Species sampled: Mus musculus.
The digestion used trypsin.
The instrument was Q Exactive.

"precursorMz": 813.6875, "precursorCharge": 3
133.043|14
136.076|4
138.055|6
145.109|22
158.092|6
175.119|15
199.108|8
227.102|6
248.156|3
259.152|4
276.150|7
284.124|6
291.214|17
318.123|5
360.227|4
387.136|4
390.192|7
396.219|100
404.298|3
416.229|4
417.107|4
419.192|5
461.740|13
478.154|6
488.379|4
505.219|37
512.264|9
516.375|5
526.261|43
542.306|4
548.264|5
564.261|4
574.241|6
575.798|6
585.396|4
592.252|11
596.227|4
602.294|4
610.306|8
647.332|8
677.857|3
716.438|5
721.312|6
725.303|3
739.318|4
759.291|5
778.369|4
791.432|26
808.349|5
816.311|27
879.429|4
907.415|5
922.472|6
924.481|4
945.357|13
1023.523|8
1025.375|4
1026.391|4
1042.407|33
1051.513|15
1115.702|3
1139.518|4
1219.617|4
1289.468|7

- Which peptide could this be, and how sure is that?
  (itraq4)-VK(itraq4)C(cam)DMEVSC(cam)PEGYTC(cam)C(cam)R (prob. 0.99)

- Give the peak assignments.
  133.043 (immonium C(cam)) | 136.076 (immonium Y) | 145.109 (whole tag) | 158.092 (y1-17) | 175.119 (y1) | 199.108 (int PE-28) | 227.102 (int PE) | 284.124 (int PEG) | 318.123 (y2-17) | 387.136 (int C(cam)PE) | 396.219 (b4^2+) | 461.740 (b5^2+) | 478.154 (y3-17) | 488.379 (a2) | 516.375 (b2) | 526.261 (b6^2+) | 548.264 (int K(itraq4)C(cam)D) | 575.798 (b7^2+) | 596.227 (y4) | 610.306 (b8-18^2+) | 759.291 (y5) | 791.432 (b4) | 816.311 (y6) | 922.472 (b5) | 945.357 (y7) | 1023.523 (a6) | 1025.375 (y8-17) | 1042.407 (y8) | 1051.513 (b6) | 1289.468 (y10)

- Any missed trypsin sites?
  1 skipped, after K2.

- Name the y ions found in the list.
  y1, y4, y5, y6, y7, y8 and y10.